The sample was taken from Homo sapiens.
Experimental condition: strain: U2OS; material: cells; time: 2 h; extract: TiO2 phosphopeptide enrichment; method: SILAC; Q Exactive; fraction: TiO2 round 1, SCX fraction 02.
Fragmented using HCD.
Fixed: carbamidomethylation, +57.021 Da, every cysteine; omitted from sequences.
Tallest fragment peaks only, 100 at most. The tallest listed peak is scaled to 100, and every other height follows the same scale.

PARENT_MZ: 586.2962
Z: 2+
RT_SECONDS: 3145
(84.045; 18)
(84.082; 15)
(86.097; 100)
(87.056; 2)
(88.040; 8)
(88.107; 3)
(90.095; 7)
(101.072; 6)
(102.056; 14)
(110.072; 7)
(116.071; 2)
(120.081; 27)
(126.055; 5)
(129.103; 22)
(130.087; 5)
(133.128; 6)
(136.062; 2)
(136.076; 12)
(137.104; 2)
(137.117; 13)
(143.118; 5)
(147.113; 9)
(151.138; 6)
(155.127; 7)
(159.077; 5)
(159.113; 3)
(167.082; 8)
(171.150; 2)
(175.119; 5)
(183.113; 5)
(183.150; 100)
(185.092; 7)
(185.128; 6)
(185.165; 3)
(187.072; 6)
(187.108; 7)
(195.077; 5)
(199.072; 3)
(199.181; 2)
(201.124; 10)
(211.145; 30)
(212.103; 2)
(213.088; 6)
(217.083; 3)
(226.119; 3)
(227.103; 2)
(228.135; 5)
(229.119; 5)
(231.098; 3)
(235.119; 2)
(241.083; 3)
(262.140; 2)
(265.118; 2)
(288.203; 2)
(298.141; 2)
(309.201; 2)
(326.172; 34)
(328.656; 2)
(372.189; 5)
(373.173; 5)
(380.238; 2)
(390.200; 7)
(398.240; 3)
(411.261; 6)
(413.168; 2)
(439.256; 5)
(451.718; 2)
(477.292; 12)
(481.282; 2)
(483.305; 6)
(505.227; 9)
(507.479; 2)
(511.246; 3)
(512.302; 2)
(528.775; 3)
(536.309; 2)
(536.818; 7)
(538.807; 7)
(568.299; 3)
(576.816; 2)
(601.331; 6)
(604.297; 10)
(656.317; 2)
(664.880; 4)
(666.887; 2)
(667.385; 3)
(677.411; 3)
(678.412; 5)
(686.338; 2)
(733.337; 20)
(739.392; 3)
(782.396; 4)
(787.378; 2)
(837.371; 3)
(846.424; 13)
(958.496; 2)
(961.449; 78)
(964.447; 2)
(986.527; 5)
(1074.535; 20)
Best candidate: PIDIEVDQN[Deamidated]K
Estimated probability: 95%
PTMs: deamidation on N9 | Molecular formula: C50H82N12O20 | Share of listed intensity explained: 64% | Backbone bonds with an ion: 9 of 9 | Organism: Homo sapiens | Observed mass: 1170.578 Da | Residues whose order the peaks leave open: none
Fragment annotation: [(84.045, "imm(E-H2O)"), (84.082, "imm(K-NH3)"), (86.097, "imm(L/I)"), (88.040, "imm(D)"), (101.072, "imm(Q)"), (102.056, "imm(E)"), (129.103, "y(1)-H2O"), (130.087, "y(1)-NH3"), (147.113, "y(1)"), (183.150, "a(2)"), (201.124, "internal ID-CO"), (211.145, "b(2)"), (229.119, "internal ID"), (262.140, "y(2)"), (326.172, "b(3)"), (372.189, "y(3)-H2O"), (373.173, "y(3)-NH3"), (390.200, "y(3)"), (411.261, "a(4)"), (439.256, "b(4)"), (505.227, "y(4)"), (568.299, "b(5)"), (604.297, "y(5)"), (733.337, "y(6)"), (782.396, "b(7)"), (846.424, "y(7)"), (961.449, "y(8)"), (1074.535, "y(9)")]